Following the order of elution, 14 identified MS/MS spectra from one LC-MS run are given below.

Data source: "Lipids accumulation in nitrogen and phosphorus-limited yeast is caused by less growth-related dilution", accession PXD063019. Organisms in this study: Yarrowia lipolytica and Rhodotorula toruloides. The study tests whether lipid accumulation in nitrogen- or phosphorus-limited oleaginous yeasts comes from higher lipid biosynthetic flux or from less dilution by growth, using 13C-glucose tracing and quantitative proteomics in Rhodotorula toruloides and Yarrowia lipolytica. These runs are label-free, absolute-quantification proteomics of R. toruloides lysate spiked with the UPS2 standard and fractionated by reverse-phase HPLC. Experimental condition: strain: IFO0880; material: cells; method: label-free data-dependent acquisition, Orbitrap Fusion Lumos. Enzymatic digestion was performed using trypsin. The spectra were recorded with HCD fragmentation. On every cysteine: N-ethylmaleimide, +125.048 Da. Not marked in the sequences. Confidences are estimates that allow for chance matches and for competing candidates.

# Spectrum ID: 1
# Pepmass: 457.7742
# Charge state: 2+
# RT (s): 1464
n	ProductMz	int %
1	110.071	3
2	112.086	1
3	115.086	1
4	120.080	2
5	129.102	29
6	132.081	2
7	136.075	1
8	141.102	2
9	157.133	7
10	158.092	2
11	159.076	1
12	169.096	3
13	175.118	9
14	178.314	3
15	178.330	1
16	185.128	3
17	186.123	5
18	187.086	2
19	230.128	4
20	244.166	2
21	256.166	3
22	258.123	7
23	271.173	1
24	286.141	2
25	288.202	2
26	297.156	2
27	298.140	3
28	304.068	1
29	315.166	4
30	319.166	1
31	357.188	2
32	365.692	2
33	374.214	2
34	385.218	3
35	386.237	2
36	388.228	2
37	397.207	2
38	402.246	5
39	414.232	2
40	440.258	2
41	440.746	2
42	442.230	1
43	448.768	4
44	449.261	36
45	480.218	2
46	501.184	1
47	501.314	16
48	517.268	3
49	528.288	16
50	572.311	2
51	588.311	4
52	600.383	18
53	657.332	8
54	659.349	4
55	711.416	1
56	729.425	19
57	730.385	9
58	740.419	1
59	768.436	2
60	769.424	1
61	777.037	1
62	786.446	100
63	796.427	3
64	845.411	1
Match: KGEVVNLR - secure
Fragment assignments:
- 112.086: imm. R-NH3
- 158.092: y1-NH3
- 169.096: b2-NH3
- 175.118: y1
- 186.123: b2
- 271.173: y2-NH3
- 286.141: internal GEV
- 288.202: y2
- 297.156: b3-H2O
- 298.140: b3-NH3
- 315.166: b3
- 385.218: y3-NH3
- 386.237: a4
- 397.207: b4-NH3
- 402.246: y3
- 414.232: b4
- 442.230: internal EVVN
- 448.768: precursor-H2O²⁺
- 449.261: precursor-NH3²⁺
- 501.314: y4
- 600.383: y5
- 711.416: y6-H2O
- 729.425: y6
- 768.436: y7-H2O
- 769.424: y7-NH3
- 786.446: y7

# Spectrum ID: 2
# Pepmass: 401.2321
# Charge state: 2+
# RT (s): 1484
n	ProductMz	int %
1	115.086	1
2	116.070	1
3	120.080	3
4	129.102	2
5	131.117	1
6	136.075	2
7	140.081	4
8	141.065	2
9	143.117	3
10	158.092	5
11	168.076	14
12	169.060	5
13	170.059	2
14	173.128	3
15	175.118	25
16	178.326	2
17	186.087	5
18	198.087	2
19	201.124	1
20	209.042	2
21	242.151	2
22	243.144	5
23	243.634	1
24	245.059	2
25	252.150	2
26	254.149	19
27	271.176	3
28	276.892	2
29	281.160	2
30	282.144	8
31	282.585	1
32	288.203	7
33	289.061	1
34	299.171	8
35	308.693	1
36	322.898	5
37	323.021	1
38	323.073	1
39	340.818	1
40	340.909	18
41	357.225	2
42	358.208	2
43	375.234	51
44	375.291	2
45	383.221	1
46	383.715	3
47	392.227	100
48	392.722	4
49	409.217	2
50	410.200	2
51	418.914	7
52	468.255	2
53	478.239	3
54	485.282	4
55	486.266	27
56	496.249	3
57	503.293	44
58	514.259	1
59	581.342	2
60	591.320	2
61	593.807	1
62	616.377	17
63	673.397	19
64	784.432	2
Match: QGIQSIR - secure
Fragment assignments:
- 158.092: a2
- 168.076: b2-H2O
- 169.060: b2-NH3
- 173.128: internal SI-CO
- 175.118: y1
- 186.087: b2
- 201.124: internal SI
- 242.151: internal IQ
- 243.144: y4-H2O²⁺
- 243.634: y4-NH3²⁺
- 252.150: y4²⁺
- 271.176: a3
- 281.160: b3-H2O
- 282.144: b3-NH3
- 288.203: y2
- 299.171: b3
- 308.693: y5²⁺
- 357.225: y3-H2O
- 358.208: y3-NH3
- 375.234: y3
- 392.227: precursor-H2O²⁺
- 392.722: precursor-NH3²⁺
- 409.217: b4-H2O
- 410.200: b4-NH3
- 485.282: y4-H2O
- 486.266: y4-NH3
- 496.249: b5-H2O
- 503.293: y4
- 514.259: b5
- 616.377: y5
- 673.397: y6

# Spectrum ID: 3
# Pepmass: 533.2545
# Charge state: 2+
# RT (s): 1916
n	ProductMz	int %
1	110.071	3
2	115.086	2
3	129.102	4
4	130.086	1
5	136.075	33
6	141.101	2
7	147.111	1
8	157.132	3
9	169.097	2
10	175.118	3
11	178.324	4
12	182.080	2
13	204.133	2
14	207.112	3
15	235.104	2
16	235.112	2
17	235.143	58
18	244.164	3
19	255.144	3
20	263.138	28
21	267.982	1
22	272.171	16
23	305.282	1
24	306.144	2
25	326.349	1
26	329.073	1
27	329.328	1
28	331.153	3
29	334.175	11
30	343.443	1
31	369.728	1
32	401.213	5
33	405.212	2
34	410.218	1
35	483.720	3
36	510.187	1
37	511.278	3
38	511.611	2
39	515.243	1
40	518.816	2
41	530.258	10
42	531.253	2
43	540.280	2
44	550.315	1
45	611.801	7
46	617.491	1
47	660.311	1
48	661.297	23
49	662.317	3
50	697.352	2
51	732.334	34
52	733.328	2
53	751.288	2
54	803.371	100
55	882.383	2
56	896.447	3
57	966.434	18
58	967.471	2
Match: VYAAMEEPR - secure
Fragment assignments:
- 136.075: imm. Y
- 175.118: y1
- 235.143: a2
- 255.144: y2-NH3
- 263.138: b2
- 272.171: y2
- 306.144: internal YAA
- 331.153: y5²⁺
- 334.175: b3
- 401.213: y3
- 405.212: b4
- 483.720: y8²⁺
- 530.258: y4
- 661.297: y5
- 732.334: y6
- 803.371: y7
- 966.434: y8

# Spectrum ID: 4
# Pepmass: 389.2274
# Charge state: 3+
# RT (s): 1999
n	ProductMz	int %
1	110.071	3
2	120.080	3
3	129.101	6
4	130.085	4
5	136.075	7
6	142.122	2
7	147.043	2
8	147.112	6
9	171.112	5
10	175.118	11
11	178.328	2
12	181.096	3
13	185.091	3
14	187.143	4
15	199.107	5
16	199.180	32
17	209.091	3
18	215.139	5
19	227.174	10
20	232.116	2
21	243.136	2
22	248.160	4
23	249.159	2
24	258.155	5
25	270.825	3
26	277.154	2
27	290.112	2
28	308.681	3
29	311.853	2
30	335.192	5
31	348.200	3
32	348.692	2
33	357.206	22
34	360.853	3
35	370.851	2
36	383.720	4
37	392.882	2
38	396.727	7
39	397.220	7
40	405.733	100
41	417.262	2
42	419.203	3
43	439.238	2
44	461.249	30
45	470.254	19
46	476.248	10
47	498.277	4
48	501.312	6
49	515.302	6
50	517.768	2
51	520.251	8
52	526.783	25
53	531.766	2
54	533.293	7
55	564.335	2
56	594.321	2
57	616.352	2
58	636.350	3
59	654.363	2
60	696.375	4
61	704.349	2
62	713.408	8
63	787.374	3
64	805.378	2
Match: LLEPPTPSRR - secure
Fragment assignments:
- 171.112: internal PT-CO
- 175.118: y1
- 181.096: internal PT-H2O
- 185.091: internal PS
- 199.107: internal PT
- 199.180: a2
- 215.139: internal LE-CO
- 227.174: b2
- 243.136: internal LE
- 258.155: y4²⁺
- 270.825: y7³⁺
- 308.681: y5²⁺
- 348.200: y6-H2O²⁺
- 348.692: y6-NH3²⁺
- 357.206: y6²⁺
- 396.727: y7-H2O²⁺
- 397.220: y7-NH3²⁺
- 405.733: y7²⁺
- 461.249: y8-H2O²⁺
- 470.254: y8²⁺
- 498.277: y4-NH3
- 515.302: y4
- 616.352: y5
- 636.350: internal PPTPSR
- 696.375: y6-NH3
- 713.408: y6

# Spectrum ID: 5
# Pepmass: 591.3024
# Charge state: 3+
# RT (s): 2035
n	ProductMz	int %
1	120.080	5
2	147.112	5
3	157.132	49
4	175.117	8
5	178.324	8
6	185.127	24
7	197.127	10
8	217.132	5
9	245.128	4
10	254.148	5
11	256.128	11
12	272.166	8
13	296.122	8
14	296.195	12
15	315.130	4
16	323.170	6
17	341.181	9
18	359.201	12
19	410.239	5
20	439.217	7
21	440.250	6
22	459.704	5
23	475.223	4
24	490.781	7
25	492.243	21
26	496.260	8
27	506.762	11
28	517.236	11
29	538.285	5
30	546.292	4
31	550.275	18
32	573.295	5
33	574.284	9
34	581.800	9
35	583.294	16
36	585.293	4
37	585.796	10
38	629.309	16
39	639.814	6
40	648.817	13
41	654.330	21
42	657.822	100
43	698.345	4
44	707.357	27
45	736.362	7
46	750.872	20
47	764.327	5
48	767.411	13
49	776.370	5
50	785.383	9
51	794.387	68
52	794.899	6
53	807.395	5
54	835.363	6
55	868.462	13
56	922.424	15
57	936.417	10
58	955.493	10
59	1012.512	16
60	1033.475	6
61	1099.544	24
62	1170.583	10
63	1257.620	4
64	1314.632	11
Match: ALSSVGSASGSTLASHSPR - secure
Fragment assignments:
- 157.132: a2
- 175.117: y1
- 185.127: b2
- 254.148: b3-H2O
- 341.181: b4-H2O
- 359.201: y3
- 440.250: b5-H2O
- 496.260: y4
- 506.762: y10²⁺
- 550.275: y11²⁺
- 583.294: y5
- 585.293: precursor-H2O³⁺
- 585.796: y12²⁺
- 629.309: y13²⁺
- 648.817: y14-H2O²⁺
- 654.330: y6
- 657.822: y14²⁺
- 698.345: b16-H2O²⁺
- 707.357: b16²⁺
- 750.872: b17²⁺
- 767.411: y7
- 785.383: y17-H2O²⁺
- 794.387: y17²⁺
- 868.462: y8
- 955.493: y9
- 1012.512: y10
- 1099.544: y11
- 1170.583: y12
- 1257.620: y13
- 1314.632: y14

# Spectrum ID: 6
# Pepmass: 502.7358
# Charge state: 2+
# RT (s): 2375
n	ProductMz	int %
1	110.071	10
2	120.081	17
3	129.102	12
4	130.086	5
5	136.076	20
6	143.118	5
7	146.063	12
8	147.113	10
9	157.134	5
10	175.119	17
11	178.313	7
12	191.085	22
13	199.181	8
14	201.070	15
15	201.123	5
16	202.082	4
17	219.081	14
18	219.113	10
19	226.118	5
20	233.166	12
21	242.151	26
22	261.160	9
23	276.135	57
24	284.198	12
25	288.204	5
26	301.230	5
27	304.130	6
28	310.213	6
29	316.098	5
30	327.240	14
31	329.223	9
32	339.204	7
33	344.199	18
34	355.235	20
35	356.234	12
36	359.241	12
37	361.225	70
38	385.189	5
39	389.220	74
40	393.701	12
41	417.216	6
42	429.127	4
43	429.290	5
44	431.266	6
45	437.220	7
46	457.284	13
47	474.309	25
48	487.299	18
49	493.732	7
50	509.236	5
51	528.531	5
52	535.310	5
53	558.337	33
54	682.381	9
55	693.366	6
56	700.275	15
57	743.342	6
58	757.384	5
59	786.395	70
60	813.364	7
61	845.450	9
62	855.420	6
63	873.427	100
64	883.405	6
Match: MSCAQALR - secure
Fragment assignments:
- 175.119: y1
- 191.085: a2
- 201.070: b2-H2O
- 219.081: b2
- 288.204: y2
- 359.241: y3
- 385.189: y6-NH3²⁺
- 393.701: y6²⁺
- 429.127: b3-H2O
- 437.220: y7²⁺
- 487.299: y4
- 493.732: precursor-H2O²⁺
- 558.337: y5
- 786.395: y6
- 855.420: y7-H2O
- 873.427: y7

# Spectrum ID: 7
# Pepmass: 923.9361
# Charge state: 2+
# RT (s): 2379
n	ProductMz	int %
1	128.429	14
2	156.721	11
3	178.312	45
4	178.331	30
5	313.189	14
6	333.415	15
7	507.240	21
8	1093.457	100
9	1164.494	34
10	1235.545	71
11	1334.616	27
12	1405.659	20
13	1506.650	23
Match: GSPVTAVAAPTSADDGSTDK - probable
Fragment assignments:
- 313.189: internal AVAA
- 507.240: y5
- 1093.457: y11
- 1164.494: y12
- 1235.545: y13
- 1334.616: y14
- 1405.659: y15

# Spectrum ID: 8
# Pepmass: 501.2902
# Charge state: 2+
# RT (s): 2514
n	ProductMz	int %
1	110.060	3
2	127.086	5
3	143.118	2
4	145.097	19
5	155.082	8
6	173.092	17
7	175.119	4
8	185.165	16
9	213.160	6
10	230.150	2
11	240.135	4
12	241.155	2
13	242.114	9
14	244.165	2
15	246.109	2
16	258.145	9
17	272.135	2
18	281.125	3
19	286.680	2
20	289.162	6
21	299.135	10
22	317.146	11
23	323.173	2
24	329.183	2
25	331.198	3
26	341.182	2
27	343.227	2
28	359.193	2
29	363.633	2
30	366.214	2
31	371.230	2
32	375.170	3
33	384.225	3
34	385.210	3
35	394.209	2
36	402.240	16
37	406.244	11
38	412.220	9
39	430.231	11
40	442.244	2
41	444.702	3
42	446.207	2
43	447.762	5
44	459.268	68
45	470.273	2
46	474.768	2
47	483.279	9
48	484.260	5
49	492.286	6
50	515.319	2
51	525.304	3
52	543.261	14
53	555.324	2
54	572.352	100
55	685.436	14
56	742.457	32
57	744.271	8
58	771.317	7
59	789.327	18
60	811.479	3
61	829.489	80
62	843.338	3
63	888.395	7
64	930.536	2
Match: ATSGIIGINR - secure
Fragment assignments:
- 145.097: a2
- 155.082: b2-H2O
- 173.092: b2
- 175.119: y1
- 240.135: internal SGI-H2O
- 242.114: b3-H2O
- 246.109: internal TSG
- 258.145: internal SGI
- 272.135: y2-NH3
- 286.680: y5²⁺
- 289.162: y2
- 299.135: b4-H2O
- 317.146: b4
- 359.193: internal TSGI
- 371.230: internal SGII
- 406.244: y8-H2O²⁺
- 412.220: b5-H2O
- 430.231: b5
- 442.244: y4-NH3
- 459.268: y4
- 492.286: precursor-H2O²⁺
- 525.304: b6-H2O
- 555.324: y5-NH3
- 572.352: y5
- 685.436: y6
- 742.457: y7
- 811.479: y8-H2O
- 829.489: y8
- 930.536: y9

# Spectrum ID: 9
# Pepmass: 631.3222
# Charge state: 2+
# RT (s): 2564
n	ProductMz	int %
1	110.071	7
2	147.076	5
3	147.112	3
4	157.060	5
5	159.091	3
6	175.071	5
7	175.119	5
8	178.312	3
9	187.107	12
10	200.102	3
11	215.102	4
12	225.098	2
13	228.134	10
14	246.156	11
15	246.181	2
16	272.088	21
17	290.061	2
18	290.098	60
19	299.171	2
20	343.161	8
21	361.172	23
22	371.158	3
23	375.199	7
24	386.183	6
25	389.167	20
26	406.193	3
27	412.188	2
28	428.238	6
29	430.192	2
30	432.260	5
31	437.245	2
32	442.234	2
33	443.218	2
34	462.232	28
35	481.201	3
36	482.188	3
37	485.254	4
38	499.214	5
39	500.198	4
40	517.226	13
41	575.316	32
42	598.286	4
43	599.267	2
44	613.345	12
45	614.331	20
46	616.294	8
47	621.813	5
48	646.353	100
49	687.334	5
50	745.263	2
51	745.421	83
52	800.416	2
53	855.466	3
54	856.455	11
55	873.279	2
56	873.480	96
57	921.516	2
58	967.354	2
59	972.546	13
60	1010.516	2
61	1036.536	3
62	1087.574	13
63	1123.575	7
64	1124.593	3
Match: SSDVQVALSEAR - secure
Fragment assignments:
- 147.076: a2
- 157.060: b2-H2O
- 175.071: b2
- 175.119: y1
- 187.107: internal DV-CO
- 215.102: internal DV
- 228.134: internal VQ
- 246.156: y2
- 272.088: b3-H2O
- 290.098: b3
- 299.171: internal QVA
- 343.161: internal DVQ
- 361.172: a4
- 371.158: b4-H2O
- 375.199: y3
- 389.167: b4
- 428.238: y8-H2O²⁺
- 430.192: internal SDVQ
- 437.245: y8²⁺
- 462.232: y4
- 499.214: b5-H2O
- 500.198: b5-NH3
- 517.226: b5
- 575.316: y5
- 598.286: b6-H2O
- 599.267: b6-NH3
- 616.294: b6
- 646.353: y6
- 687.334: b7
- 745.421: y7
- 800.416: b8
- 855.466: y8-H2O
- 856.455: y8-NH3
- 873.480: y8
- 972.546: y9
- 1087.574: y10

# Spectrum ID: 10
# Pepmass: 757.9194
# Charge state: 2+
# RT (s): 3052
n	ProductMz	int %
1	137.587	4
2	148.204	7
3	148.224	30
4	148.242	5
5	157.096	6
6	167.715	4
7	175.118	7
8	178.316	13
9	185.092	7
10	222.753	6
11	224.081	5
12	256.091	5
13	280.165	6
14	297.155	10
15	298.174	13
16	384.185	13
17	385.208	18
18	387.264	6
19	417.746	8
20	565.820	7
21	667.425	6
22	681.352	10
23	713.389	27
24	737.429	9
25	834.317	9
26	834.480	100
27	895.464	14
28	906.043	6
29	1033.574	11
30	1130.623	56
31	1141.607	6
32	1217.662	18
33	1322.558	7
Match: SPISPAQPPPLSAPR - secure
Fragment assignments:
- 157.096: a2
- 175.118: y1
- 185.092: b2
- 280.165: b3-H2O
- 297.155: internal PAQ
- 298.174: b3
- 384.185: internal SPAQ
- 385.208: b4
- 417.746: y8²⁺
- 565.820: y11²⁺
- 681.352: b7
- 737.429: y7
- 834.480: y8
- 1033.574: y10
- 1130.623: y11
- 1217.662: y12

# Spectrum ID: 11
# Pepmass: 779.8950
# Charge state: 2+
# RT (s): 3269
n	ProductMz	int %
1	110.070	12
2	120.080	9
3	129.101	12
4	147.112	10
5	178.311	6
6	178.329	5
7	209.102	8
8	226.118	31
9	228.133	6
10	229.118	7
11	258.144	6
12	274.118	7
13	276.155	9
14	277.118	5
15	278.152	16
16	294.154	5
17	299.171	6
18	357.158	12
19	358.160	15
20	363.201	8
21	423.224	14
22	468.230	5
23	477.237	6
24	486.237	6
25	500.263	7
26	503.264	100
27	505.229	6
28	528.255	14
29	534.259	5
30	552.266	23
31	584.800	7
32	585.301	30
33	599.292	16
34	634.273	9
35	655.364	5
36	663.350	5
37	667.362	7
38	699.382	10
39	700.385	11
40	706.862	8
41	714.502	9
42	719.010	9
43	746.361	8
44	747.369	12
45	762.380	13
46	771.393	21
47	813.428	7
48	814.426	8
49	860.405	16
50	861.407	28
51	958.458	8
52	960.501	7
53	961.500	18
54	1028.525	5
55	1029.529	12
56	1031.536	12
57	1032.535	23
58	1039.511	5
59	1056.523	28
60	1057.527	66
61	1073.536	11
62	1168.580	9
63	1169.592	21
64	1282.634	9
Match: FSGVHAFNPVPQMK - secure
Fragment assignments:
- 110.070: imm. H
- 120.080: imm. F
- 129.101: y1-H2O
- 147.112: y1
- 209.102: internal HA
- 226.118: internal PQ
- 274.118: b3-H2O
- 278.152: y2
- 294.154: internal GVH
- 357.158: internal PQM
- 486.237: y4-NH3
- 500.263: a5
- 503.264: y4
- 528.255: b5
- 584.800: y10²⁺
- 585.301: y5-NH3
- 599.292: b6
- 699.382: y6
- 746.361: b7
- 813.428: y7
- 860.405: b8
- 960.501: y8
- 1028.525: a10
- 1031.536: y9
- 1056.523: b10

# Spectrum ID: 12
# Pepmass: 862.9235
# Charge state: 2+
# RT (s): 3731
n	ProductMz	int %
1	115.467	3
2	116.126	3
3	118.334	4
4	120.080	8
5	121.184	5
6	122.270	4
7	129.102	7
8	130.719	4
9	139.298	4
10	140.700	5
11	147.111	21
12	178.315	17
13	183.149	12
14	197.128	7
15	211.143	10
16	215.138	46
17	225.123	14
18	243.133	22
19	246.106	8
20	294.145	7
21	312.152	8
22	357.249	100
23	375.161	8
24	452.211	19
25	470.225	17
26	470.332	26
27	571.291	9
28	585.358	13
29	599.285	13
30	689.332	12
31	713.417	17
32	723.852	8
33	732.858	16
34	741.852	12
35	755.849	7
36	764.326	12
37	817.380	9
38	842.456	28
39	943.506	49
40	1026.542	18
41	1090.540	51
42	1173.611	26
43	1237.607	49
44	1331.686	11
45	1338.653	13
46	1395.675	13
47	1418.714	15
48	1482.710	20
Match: ELSGTFM(ox)TEQDLPIK - secure
Fragment assignments:
- 120.080: imm. F
- 129.102: y1-H2O
- 147.111: y1
- 183.149: internal LP-CO
- 211.143: internal LP
- 215.138: a2
- 225.123: b2-H2O
- 243.133: b2
- 246.106: internal SGT
- 312.152: b3-H2O
- 357.249: y3
- 470.225: b5-H2O
- 470.332: y4
- 585.358: y5
- 689.332: y12-H2O²⁺
- 713.417: y6
- 732.858: y13-H2O²⁺
- 741.852: y13²⁺
- 764.326: b7-H2O
- 842.456: y7
- 943.506: y8
- 1026.542: y9-CH4SO
- 1090.540: y9
- 1173.611: y10-CH4SO
- 1237.607: y10
- 1331.686: y12-CH4SO
- 1338.653: y11
- 1395.675: y12
- 1418.714: y13-CH4SO
- 1482.710: y13

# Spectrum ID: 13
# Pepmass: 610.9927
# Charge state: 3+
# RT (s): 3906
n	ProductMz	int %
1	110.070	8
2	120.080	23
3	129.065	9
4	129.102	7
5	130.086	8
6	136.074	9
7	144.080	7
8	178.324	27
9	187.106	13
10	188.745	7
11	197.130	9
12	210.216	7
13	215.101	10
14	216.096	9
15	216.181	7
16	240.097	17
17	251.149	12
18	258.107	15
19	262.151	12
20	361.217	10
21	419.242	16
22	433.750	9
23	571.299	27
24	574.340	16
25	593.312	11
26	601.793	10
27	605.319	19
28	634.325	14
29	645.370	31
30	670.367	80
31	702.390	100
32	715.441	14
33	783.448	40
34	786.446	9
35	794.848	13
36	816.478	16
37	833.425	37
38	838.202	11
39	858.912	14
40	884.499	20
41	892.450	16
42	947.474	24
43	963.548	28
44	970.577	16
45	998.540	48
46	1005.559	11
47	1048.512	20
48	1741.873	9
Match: REWVVLTNMGANVVSR - secure
Fragment assignments:
- 129.065: internal GA
- 187.106: internal VS
- 216.096: internal TN
- 262.151: y2
- 361.217: y3
- 433.750: b7-H2O²⁺
- 571.299: b4
- 574.340: y5
- 605.319: precursor-NH3³⁺
- 645.370: y6
- 670.367: b5
- 702.390: y7
- 783.448: b6
- 833.425: y8
- 884.499: b7
- 947.474: y9
- 998.540: b8
- 1048.512: y10

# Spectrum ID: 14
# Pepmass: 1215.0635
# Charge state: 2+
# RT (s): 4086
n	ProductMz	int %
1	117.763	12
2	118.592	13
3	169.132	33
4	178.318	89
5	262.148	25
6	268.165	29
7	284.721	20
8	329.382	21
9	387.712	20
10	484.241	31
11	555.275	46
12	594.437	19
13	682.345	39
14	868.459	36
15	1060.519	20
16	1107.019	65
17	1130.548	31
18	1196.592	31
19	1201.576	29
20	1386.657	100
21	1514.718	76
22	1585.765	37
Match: TDPVAASSDAGAGGAAFDSVYSGLSR - probable
Fragment assignments:
- 262.148: y2
- 268.165: internal PVA
- 484.241: b5
- 555.275: b6
- 682.345: y6
- 868.459: y8
- 1107.019: y24²⁺
- 1130.548: y10
- 1201.576: y11
- 1386.657: y14
- 1514.718: y16
- 1585.765: y17